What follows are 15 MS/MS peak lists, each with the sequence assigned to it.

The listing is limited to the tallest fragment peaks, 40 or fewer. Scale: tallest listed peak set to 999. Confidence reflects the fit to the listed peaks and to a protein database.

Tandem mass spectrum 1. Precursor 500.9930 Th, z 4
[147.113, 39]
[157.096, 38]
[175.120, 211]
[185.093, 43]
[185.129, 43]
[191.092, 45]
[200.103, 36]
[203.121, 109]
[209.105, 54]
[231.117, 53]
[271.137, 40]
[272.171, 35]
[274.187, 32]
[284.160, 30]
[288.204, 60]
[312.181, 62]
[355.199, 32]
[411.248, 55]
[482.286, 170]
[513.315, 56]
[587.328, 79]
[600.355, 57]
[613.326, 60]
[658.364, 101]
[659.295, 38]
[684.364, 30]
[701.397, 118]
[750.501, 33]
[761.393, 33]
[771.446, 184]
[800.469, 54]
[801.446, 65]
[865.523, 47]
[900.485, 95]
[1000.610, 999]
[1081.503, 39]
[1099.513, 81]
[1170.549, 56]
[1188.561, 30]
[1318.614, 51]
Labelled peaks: 175.120 -> y1 +R | 312.181 -> y2 +H | 411.248 -> y3 +V | 482.286 -> y4 +A | 613.326 -> y5 +M | 684.364 -> y6 +A | 209.105 -> b2 +AH | 1188.561 -> b11 | 191.092 -> b2-H2O | 1099.513 -> b10-H2O | 1170.549 -> b11-H2O
Likeliest peptide: AHGFHHLDTTAEAMAVHR
Estimated probability: 90%
Runners-up: nothing close
Mods: none
Precursor mass error: -0.3 ppm
From protein: Membrane dipeptidase (Peptidase family M19) (SRIMR7_24930, A0ABY3Z503)
Order taken from the database: A1-H2, G3-A11

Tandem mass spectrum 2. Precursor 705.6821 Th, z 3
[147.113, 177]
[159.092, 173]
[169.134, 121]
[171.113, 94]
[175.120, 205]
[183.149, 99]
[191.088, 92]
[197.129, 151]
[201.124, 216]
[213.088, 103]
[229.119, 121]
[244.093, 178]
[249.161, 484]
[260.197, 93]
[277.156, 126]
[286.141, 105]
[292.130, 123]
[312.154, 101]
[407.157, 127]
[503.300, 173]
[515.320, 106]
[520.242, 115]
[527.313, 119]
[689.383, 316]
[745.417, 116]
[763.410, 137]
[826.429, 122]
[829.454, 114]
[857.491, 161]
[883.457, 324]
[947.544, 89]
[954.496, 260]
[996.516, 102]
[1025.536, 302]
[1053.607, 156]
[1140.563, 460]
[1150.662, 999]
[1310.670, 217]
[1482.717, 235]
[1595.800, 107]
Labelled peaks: 147.113 -> y1 +K | 260.197 -> y2 +L | 503.300 -> y4 +GW | 689.383 -> y5 +W | 883.457 -> y7 +GH | 954.496 -> y8 +A | 1025.536 -> y9 +A | 1140.563 -> y10 +D | 1310.670 -> y12 +GL | 1482.717 -> y14 +GD | 1595.800 -> y15 +I | 277.156 -> b2 +IY | 520.242 -> b4 +QD | 249.161 -> a2 | 171.113 -> int(IG) | 201.124 -> int(DI-CO) | 229.119 -> int(DI) | 244.093 -> int(QD) | 286.141 -> int(DIG) | 292.130 -> int(YQ) | 407.157 -> int(YQD) | 159.092 -> Imm-W
Likeliest peptide: IYQDIGDGLDAAGHWGWLK
Estimated probability: 99%
Runners-up: nothing close
Mods: none
Precursor mass error: +1.1 ppm
From protein: phospholipase C (plcN1, A0ABY3YUT3)
Order taken from the database: I1-Y2, Q3-D4, G6-D7, G8-L9, G13-H14, G16-W17

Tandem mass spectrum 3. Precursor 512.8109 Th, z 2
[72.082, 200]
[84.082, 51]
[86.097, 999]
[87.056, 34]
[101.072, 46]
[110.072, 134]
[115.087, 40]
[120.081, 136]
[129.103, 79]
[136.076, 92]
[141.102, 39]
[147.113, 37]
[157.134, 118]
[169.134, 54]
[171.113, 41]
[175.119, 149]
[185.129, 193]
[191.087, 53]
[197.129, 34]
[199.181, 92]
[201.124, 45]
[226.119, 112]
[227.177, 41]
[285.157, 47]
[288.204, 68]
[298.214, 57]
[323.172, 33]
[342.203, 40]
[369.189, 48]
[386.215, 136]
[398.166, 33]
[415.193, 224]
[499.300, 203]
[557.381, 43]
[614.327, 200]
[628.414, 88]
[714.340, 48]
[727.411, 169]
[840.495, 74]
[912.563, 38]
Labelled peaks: 175.119 -> y1 +R | 386.215 -> y4 +PGG | 499.300 -> y5 +L | 614.327 -> y6 +D | 727.411 -> y7 +I | 840.495 -> y8 +I | 185.129 -> b2 +LA | 298.214 -> b3 +I | 369.189 -> y4-NH3 | 157.134 -> a2 | 199.181 -> int(II-CO) | 227.177 -> int(II) | 342.203 -> int(IID) | 86.097 -> Imm-L/I
Likeliest peptide: LAIIDLPGGR
Estimated probability: 99%
Runners-up: nothing close
Mods: none
Precursor mass error: -0.4 ppm
From protein: asparagine synthase (glutamine-hydrolyzing) (asnO5, A0ABY3ZD70)
Order taken from the database: L1-A2, P7-G9

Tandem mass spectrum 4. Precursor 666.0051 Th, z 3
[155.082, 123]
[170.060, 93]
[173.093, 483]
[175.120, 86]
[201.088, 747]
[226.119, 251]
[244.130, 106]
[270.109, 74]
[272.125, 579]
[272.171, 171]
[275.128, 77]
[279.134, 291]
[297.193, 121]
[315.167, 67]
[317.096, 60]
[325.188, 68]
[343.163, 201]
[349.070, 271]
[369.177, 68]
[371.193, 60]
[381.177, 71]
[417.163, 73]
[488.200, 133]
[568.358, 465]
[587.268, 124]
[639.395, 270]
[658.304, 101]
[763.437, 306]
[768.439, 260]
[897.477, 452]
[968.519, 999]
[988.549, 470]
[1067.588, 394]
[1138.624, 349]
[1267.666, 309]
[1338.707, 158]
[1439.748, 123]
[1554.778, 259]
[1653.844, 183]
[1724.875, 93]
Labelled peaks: 175.120 -> y1 +R | 272.171 -> y2 +P | 568.358 -> y5 +PAK | 639.395 -> y6 +A | 768.439 -> y7 +E | 897.477 -> y8 +E | 968.519 -> y9 +A | 1067.588 -> y10 +V | 1138.624 -> y11 +A | 1267.666 -> y12 +E | 1338.707 -> y13 +A | 1439.748 -> y14 +T | 1554.778 -> y15 +D | 1653.844 -> y16 +V | 1724.875 -> y17 +A | 201.088 -> b2 +AE | 272.125 -> b3 +A | 343.163 -> b4 +A | 658.304 -> b7 +VDT | 173.093 -> a2 | 244.130 -> a3 | 315.167 -> a4 | 297.193 -> int(PAK) | 369.177 -> int(EAPA) | 371.193 -> int(EAAV) | 417.163 -> int(DTAE)
Likeliest peptide: AEAAVDTAEAVAEEAPAKPR
Estimated probability: 99%
Runners-up: nothing close
Mods: none
Precursor mass error: +1.3 ppm
From protein: RNA helicase (cshA, A0ABY3Z3Z7)
Order taken from the database: A1-E2, P16-K18

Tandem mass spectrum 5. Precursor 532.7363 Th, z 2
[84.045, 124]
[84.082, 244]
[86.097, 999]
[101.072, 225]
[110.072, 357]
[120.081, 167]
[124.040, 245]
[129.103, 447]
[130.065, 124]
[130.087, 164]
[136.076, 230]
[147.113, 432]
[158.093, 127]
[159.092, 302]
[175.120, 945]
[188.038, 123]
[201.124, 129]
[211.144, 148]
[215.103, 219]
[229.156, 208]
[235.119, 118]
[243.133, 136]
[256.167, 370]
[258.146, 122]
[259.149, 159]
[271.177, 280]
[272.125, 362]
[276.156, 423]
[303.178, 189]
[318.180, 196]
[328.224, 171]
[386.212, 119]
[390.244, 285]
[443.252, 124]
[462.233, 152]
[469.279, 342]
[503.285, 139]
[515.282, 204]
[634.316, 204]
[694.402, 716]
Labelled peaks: 175.120 -> y1 +R | 462.233 -> y4 +ASE | 634.316 -> y6 +TA | 158.093 -> y1-NH3 | 84.045 -> Imm-E-H2O | 159.092 -> Imm-W
Likeliest peptide: EDWTAASER
Estimated probability: 90%
Runners-up: nothing close
Mods: none
Precursor mass error: +0.9 ppm
From protein: Glutamate synthase (NADPH) small chain (gltB2, A0ABY3Z900)
Order taken from the database: E1-W3, T4-A5, A6-E8

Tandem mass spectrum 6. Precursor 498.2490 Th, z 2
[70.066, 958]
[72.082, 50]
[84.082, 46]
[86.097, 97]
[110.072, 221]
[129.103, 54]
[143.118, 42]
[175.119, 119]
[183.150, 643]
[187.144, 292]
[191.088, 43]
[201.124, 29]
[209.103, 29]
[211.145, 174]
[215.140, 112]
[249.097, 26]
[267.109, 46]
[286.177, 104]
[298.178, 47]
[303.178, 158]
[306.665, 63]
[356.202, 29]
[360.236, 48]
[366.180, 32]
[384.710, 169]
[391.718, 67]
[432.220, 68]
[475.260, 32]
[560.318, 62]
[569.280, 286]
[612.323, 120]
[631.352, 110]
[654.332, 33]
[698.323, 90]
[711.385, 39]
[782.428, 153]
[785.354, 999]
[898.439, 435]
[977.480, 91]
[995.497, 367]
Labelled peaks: 175.119 -> y1 +R | 303.178 -> y2 +Q | 432.220 -> y3 +E | 569.280 -> y4 +H | 698.323 -> y5 +E | 785.354 -> y6 +S | 898.439 -> y7 +L | 211.145 -> b2 +PL | 298.178 -> b3 +S | 183.150 -> a2 | 995.497 -> precursor | 201.124 -> int(LS) | 249.097 -> int(EH-H2O) | 267.109 -> int(EH) | 70.066 -> Imm-P | 86.097 -> Imm-L/I | 110.072 -> Imm-H
Likeliest peptide: PLSEHEQR
Estimated probability: 99%
Runners-up: nothing close
Mods: none
Precursor mass error: +0.2 ppm
From protein: DUF3040 domain-containing protein (SRIMR7_30550, A0ABY3Z873)
Order taken from the database: none

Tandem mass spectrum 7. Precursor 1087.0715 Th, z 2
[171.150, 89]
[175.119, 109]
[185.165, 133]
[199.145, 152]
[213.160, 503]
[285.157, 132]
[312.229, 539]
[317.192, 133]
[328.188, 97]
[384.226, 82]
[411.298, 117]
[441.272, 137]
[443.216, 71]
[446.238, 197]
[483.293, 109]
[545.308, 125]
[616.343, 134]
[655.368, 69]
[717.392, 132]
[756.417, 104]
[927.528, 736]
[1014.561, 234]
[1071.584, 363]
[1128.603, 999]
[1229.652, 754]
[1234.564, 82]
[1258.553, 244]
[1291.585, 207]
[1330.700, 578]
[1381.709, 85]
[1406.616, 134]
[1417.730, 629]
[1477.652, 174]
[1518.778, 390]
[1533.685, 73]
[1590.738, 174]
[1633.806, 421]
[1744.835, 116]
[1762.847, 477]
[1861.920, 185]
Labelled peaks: 175.119 -> y1 +R | 317.192 -> y3 +AA | 446.238 -> y4 +E | 545.308 -> y5 +V | 616.343 -> y6 +A | 717.392 -> y7 +T | 927.528 -> y9 +PL | 1014.561 -> y10 +S | 1071.584 -> y11 +G | 1128.603 -> y12 +G | 1229.652 -> y13 +T | 1330.700 -> y14 +T | 1417.730 -> y15 +S | 1518.778 -> y16 +T | 1633.806 -> y17 +D | 1762.847 -> y18 +E | 1861.920 -> y19 +V | 213.160 -> b2 +VL | 312.229 -> b3 +V | 411.298 -> b4 +V | 655.368 -> b6 +ED | 756.417 -> b7 +T | 1744.835 -> y18-H2O | 185.165 -> a2 | 171.150 -> int(VV-CO) | 199.145 -> int(VV) | 328.188 -> int(VVE) | 441.272 -> int(LVVE) | 443.216 -> int(VVED)
Likeliest peptide: VLVVEDTSTTGGSPLTAVEAAR
Estimated probability: 99%
Runners-up: nothing close
Mods: none
Precursor mass error: +0.5 ppm
From protein: Orotate phosphoribosyltransferase (pyrE, A0ABY3Z2V2)
Order taken from the database: V1-L2, P14-L15

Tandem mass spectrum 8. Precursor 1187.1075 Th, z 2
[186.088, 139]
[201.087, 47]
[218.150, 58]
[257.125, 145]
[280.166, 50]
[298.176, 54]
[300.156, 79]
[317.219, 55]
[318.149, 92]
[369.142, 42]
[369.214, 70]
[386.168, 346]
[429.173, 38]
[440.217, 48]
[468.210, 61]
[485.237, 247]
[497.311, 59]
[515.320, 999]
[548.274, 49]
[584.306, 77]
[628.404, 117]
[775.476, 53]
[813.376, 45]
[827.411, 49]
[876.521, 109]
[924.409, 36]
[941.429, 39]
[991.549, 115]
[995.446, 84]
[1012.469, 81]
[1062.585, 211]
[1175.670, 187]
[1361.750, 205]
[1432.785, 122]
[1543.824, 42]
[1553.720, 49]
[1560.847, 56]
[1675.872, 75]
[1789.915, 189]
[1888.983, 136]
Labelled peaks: 218.150 -> y2 +AK | 317.219 -> y3 +V | 515.320 -> y5 +PT | 628.404 -> y6 +I | 775.476 -> y7 +F | 876.521 -> y8 +T | 991.549 -> y9 +D | 1062.585 -> y10 +A | 1175.670 -> y11 +L | 1361.750 -> y12 +W | 1432.785 -> y13 +A | 1560.847 -> y14 +Q | 1675.872 -> y15 +D | 1789.915 -> y16 +N | 1888.983 -> y17 +V | 186.088 -> b2 +NA | 257.125 -> b3 +A | 386.168 -> b4 +E | 485.237 -> b5 +V | 584.306 -> b6 +V | 813.376 -> b8 +ND | 941.429 -> b9 +Q | 1012.469 -> b10 +A | 497.311 -> y5-H2O | 1543.824 -> y14-NH3 | 369.142 -> b4-NH3 | 468.210 -> b5-NH3 | 924.409 -> b9-NH3 | 995.446 -> b10-NH3 | 201.087 -> int(AE) | 280.166 -> int(PTV-H2O) | 298.176 -> int(PTV) | 300.156 -> int(AEV) | 369.214 -> int(PTVA) | 429.173 -> int(NDQA)
Likeliest peptide: NAAEVVNDQAWLADTFIPTVAK
Estimated probability: 99%
Runners-up: nothing close
Mods: none
Precursor mass error: -0.3 ppm
From protein: Malate dehydrogenase (mdh1, A0ABY3Z0G5)
Order taken from the database: N1-A2, P18-T19, A21-K22

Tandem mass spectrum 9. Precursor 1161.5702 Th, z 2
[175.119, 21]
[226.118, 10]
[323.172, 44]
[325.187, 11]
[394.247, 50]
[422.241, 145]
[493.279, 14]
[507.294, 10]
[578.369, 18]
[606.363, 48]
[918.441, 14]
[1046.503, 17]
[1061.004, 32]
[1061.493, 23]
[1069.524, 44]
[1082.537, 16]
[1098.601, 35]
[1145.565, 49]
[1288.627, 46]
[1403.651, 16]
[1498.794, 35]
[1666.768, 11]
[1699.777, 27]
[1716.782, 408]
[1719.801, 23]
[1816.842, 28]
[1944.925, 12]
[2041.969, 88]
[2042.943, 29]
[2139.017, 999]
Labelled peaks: 175.119 -> y1 +R | 918.441 -> y9 | 1046.503 -> y10 +Q | 1288.627 -> y12 +LE | 1403.651 -> y13 +D | 1716.782 -> y16 +PSE | 507.294 -> b6 | 606.363 -> b7 +V | 1061.004 -> y21-NH3++ | 1944.925 -> b19-H2O | 578.369 -> a7 | 226.118 -> int(PGA) | 323.172 -> int(PPGA) | 325.187 -> int(PGAV) | 422.241 -> int(PPGAV)
Likeliest peptide: ALPPGAVPSEDLEQSQQSQGGAR
Estimated probability: 90%
Runners-up: nothing close
Mods: none
Precursor mass error: +0.5 ppm
From protein: Bacterial proteasome activator (SRIMR7_20035, A0ABY3Z2E5)
Order taken from the database: A1-A6, P8-E10, L12-E13, S15-A22

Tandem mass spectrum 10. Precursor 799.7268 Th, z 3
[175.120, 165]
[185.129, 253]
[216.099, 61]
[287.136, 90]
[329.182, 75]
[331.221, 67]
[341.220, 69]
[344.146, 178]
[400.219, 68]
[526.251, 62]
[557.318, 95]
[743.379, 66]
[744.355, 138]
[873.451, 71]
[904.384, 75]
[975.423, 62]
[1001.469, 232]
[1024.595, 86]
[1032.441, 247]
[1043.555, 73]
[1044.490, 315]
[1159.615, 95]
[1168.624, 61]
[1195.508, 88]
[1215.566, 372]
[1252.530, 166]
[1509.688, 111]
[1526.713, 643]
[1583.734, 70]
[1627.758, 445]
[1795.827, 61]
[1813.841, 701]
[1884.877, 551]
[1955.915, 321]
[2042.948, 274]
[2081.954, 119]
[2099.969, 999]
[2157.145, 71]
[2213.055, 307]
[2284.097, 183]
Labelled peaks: 175.120 -> y1 +R | 331.221 -> y2 +R | 557.318 -> y4 +PE | 743.379 -> y6 +GE | 1001.469 -> y8 +EE | 1215.566 -> y10 +VD | 1526.713 -> y13 +PVD | 1627.758 -> y14 +T | 1813.841 -> y15 +W | 1884.877 -> y16 +A | 1955.915 -> y17 +A | 2042.948 -> y18 +S | 2099.969 -> y19 +G | 2213.055 -> y20 +I | 2284.097 -> y21 +A | 185.129 -> b2 +IA | 1509.688 -> y13-NH3 | 1795.827 -> y15-H2O | 2081.954 -> y19-H2O | 216.099 -> int(GSA) | 287.136 -> int(GSAA) | 329.182 -> int(AIGS) | 344.146 -> int(VDE) | 526.251 -> int(PVDVD)
Likeliest peptide: IAIGSAAWTPVDVDEEGEPERR
Estimated probability: 99%
Runners-up: nothing close
Mods: none
Precursor mass error: -0.9 ppm
From protein: Cell shape-determining protein MreB (mreB1, A0ABY3Z5X3)
Order taken from the database: P10-D12, V13-D14, G17-E18, P19-E20

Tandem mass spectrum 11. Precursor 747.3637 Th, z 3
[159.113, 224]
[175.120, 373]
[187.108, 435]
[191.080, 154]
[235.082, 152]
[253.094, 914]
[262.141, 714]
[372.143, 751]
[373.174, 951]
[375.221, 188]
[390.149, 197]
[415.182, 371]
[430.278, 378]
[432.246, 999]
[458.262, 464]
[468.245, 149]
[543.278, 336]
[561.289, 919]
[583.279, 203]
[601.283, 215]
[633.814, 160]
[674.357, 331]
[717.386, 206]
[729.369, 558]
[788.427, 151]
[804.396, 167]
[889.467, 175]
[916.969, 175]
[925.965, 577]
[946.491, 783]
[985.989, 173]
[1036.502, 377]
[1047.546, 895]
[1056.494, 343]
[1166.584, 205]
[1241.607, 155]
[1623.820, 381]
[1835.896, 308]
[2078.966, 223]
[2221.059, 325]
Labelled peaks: 175.120 -> y1 +R | 430.278 -> y4 +ALA | 717.386 -> y7 +TAD | 788.427 -> y8 +A | 889.467 -> y9 +T | 946.491 -> y10 +G | 1047.546 -> y11 +T | 1241.607 -> y13 +GH | 925.965 -> y20++ | 253.094 -> b2 +HD | 390.149 -> b3 +H | 415.182 -> b8++ | 1056.494 -> b11 +GIG | 1166.584 -> y12-H2O | 916.969 -> y20-H2O++ | 985.989 -> y21-NH3++ | 235.082 -> b2-H2O | 372.143 -> b3-H2O
Likeliest peptide: HDHPADVGGIGHTGTATADALAR
Estimated probability: 99%
Runners-up: nothing close
Mods: none
Precursor mass error: -1.7 ppm
From protein: 3D-(3,5/4)-trihydroxycyclohexane-1,2-dione hydrolase (iolD, A0ABY3Z897)
Order taken from the database: H1-D2, P4-G8, G9-I10, T17-D19, A20-A22

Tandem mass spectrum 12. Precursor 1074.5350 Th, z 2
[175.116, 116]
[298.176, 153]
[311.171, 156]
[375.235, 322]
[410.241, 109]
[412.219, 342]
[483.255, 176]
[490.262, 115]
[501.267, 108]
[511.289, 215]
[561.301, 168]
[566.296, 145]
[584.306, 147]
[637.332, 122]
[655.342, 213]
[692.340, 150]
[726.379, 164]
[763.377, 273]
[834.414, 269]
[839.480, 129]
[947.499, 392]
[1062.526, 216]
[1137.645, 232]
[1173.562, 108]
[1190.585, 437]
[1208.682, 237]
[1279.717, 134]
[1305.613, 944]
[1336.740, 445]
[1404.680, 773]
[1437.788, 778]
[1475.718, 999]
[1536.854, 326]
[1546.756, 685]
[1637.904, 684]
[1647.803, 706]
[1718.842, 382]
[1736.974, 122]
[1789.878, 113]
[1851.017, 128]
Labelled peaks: 375.235 -> y3 +LSR | 490.262 -> y4 +D | 561.301 -> y5 +A | 692.340 -> y6 +M | 763.377 -> y7 +A | 834.414 -> y8 +A | 947.499 -> y9 +L | 1062.526 -> y10 +D | 1190.585 -> y11 +Q | 1305.613 -> y12 +D | 1404.680 -> y13 +V | 1475.718 -> y14 +A | 1546.756 -> y15 +A | 1647.803 -> y16 +T | 1718.842 -> y17 +A | 1789.878 -> y18 +A | 501.267 -> b6 | 1173.562 -> y11-NH3 | 412.219 -> b5-H2O | 483.255 -> b6-H2O | 584.306 -> b7-H2O | 655.342 -> b8-H2O | 726.379 -> b9-H2O
Likeliest peptide: TGLSAATAAVDQDLAAMADLSR
Estimated probability: 99%
Runners-up: nothing close
Mods: none
Precursor mass error: +1.2 ppm
From protein: Linear gramicidin synthase subunit B (lgrB1, A0ABY3YSQ8)
Order taken from the database: T1-S4, L20-R22

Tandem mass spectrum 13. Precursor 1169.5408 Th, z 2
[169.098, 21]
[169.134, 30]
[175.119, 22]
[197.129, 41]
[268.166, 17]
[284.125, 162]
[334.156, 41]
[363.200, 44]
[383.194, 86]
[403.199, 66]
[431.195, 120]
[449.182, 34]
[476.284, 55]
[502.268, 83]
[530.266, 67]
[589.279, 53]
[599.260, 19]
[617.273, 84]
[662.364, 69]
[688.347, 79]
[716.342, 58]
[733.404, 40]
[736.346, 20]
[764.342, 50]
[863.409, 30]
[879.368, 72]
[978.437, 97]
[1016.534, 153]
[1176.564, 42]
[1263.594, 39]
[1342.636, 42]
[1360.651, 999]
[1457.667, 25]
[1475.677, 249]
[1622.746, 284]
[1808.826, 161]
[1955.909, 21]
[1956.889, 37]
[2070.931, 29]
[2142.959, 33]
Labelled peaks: 175.119 -> y1 +R | 363.200 -> y3 +TS | 476.284 -> y4 +L | 662.364 -> y5 +W | 733.404 -> y6 +A | 1016.534 -> y8 +PW | 1176.564 -> y9 +C(+57.02) | 1263.594 -> y10 +S | 1360.651 -> y11 +P | 1475.677 -> y12 +D | 1622.746 -> y13 +F | 1808.826 -> y14 +W | 1955.909 -> y15 +F | 2070.931 -> y16 +D | 197.129 -> b2 +VP | 268.166 -> b3 +A | 383.194 -> b4 +D | 530.266 -> b5 +F | 716.342 -> b6 +W | 863.409 -> b7 +F | 978.437 -> b8 +D | 1342.636 -> y11-H2O | 1457.667 -> y12-H2O | 169.134 -> a2 | 502.268 -> a5 | 688.347 -> a6 | 169.098 -> int(PA) | 284.125 -> int(PAD) | 334.156 -> int(FW) | 431.195 -> int(PADF) | 449.182 -> int(DFW) | 617.273 -> int(PADFW) | 764.342 -> int(PADFWF)
Likeliest peptide: VPADFWFDPSC(+57.02)PWAWLTSR
Estimated probability: 99%
Runners-up: nothing close
Mods: carbamidomethylation on C11
Precursor mass error: -0.3 ppm
From protein: DSBA-like thioredoxin domain protein (SRIMR7_26945, A0ABY3Z649)
Order taken from the database: V1-P2, P12-W13, T17-S18

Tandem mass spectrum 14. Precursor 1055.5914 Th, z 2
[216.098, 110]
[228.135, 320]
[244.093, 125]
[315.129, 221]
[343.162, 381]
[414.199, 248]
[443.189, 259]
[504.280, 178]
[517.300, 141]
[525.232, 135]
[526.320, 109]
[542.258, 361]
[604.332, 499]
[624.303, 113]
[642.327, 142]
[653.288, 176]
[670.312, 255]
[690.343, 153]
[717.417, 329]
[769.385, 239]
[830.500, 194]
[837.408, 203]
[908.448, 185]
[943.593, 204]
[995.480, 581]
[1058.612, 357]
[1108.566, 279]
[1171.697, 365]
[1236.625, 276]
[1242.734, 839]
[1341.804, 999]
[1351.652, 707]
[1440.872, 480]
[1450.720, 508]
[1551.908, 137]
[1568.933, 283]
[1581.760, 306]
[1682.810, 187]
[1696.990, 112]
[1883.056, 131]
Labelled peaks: 517.300 -> y4 | 604.332 -> y5 +S | 717.417 -> y6 +L | 830.500 -> y7 +L | 943.593 -> y8 +L | 1058.612 -> y9 +D | 1171.697 -> y10 +L | 1242.734 -> y11 +A | 1341.804 -> y12 +V | 1440.872 -> y13 +V | 1568.933 -> y14 +Q | 1696.990 -> y15 +Q | 1883.056 -> y17 +DA | 228.135 -> b2 +VQ | 343.162 -> b3 +D | 414.199 -> b4 +A | 542.258 -> b5 +Q | 670.312 -> b6 +Q | 769.385 -> b7 +V | 1551.908 -> y14-NH3 | 525.232 -> b5-NH3 | 653.288 -> b6-NH3 | 642.327 -> a6 | 216.098 -> int(SQ) | 244.093 -> int(QD) | 315.129 -> int(QDA) | 443.189 -> int(QDAQ)
Likeliest peptide: VQDAQQVVALDLLLSQIEK
Estimated probability: 99%
Runners-up: nothing close
Mods: none
Precursor mass error: +0.1 ppm
From protein: Malyl-CoA lyase (mcl1, A0ABY3Z085)
Order taken from the database: V1-Q2, Q16-K19

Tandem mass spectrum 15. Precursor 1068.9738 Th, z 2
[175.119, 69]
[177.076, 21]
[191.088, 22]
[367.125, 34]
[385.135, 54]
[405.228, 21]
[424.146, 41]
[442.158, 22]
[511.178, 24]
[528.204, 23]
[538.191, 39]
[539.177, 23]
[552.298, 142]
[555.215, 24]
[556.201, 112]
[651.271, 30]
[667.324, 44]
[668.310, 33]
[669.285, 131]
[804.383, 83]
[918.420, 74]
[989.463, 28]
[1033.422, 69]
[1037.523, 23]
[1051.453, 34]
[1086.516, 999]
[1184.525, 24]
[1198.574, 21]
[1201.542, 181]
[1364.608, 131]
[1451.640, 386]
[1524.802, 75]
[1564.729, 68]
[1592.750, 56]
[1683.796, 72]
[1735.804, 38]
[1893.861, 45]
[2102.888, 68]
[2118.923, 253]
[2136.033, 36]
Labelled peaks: 175.119 -> y1 +R | 405.228 -> y3 +MV | 552.298 -> y4 +F | 667.324 -> y5 +D | 804.383 -> y6 +H | 918.420 -> y7 +N | 989.463 -> y8 +A | 1086.516 -> y9 +P | 1201.542 -> y10 +D | 1364.608 -> y11 +Y | 1451.640 -> y12 +S | 1564.729 -> y13 +I | 1735.804 -> y15 +GN | 1893.861 -> y17 +GT | 1184.525 -> y10-NH3 | 385.135 -> b4-NH3 | 442.158 -> b5-NH3 | 555.215 -> b6-H2O | 556.201 -> b6-NH3 | 669.285 -> b7-NH3 | 1033.422 -> b10-H2O
Likeliest peptide: QDGTGNISYDPANHDFMVR
Estimated probability: 99%
Runners-up: nothing close
Mods: none
Precursor mass error: -0.0 ppm
From protein: 2-oxoglutarate oxidoreductase subunit KorA (korA2, A0ABY3Z3J2)
Order taken from the database: Q1-D2, G3-T4, G5-N6, M17-V18

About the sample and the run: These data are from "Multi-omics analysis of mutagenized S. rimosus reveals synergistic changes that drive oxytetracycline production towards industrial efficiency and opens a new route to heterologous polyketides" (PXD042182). Source species: Streptomyces rimosus subsp. rimosus. Protease for the digest: trypsin. Tandem mass spectra were obtained on Q Exactive HF. The peak lists were processed by MaxQuant, which moves fragments of known charge to their 1+ m/z.